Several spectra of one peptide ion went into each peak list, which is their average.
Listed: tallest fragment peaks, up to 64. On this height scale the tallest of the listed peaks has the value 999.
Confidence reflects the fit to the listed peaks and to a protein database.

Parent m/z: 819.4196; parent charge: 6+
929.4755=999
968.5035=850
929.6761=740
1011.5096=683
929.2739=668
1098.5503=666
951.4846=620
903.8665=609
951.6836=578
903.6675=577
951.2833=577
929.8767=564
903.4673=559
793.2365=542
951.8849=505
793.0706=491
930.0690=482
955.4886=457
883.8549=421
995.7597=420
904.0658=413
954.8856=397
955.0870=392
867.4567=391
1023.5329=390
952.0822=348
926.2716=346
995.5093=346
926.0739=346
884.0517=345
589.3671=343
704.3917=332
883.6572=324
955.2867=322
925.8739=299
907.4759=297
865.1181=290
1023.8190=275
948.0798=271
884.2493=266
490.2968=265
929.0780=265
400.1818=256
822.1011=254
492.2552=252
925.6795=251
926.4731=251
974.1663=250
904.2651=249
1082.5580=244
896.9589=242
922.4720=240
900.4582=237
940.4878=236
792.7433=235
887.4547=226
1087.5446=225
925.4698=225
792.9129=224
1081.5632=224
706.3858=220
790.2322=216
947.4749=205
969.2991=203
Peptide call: AAQEVANHLGTVHHEIHFTVQEGLDAIRDVIYHIETYDVTTIR - 0.60
Peak labels: 400.18 is b4, 490.30 is y4, 589.37 is y5, 704.39 is y6, 867.46 is y7, 940.49 is y24(3+), 951.48 is y8-17, 968.50 is y8, 974.17 is y25(3+), 1087.54 is b20-18(2+)

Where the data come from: The sample originates from Escherichia coli. Ions fragmented via HCD.